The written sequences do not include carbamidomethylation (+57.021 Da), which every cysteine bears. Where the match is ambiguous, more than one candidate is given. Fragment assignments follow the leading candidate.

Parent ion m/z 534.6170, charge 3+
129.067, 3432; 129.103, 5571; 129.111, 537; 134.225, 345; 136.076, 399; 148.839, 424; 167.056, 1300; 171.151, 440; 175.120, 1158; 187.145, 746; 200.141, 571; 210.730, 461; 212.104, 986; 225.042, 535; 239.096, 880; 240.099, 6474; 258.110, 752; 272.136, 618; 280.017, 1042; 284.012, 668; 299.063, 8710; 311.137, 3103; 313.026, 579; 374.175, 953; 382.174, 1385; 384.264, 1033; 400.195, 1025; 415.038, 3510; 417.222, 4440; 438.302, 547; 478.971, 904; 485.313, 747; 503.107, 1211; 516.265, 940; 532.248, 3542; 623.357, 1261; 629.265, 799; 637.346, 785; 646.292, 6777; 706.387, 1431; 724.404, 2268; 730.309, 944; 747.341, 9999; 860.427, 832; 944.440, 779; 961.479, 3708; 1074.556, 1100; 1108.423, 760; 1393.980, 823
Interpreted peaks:
- 175.120: y1
- 417.222: y3
- 532.248: y4
- 646.292: y5
- 747.341: y6
- 374.175: y6^2
- 860.427: y7
- 961.479: y8
- 1074.556: y9
- 400.195: b3
- 272.136: y2-NH3
- 629.265: y5-NH3
- 730.309: y6-NH3
- 944.440: y8-NH3
- 623.357: b5-H2O
- 724.404: b6-H2O
Peptide call: (+43.01)-NKNKITITNDQNR (confidence 0.90)
Mods: carbamylation on the N-terminus; Chemical formula: C64H112N24O24; Calculated mass: 1600.8281 Da; Error: +0.6 ppm; Share of listed intensity explained: 44%; Bonds covered: 9 of 12; Protein match: Endoplasmic reticulum chaperone BiP (HSPA5, P11021); Location: 520-532; Organism: Homo sapiens; Measured neutral mass: 1600.829 Da; Residues whose order the peaks leave open: N1-N3, Q11-N12

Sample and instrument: The biological source of the sample is Homo sapiens. Tandem mass spectra were obtained by HCD.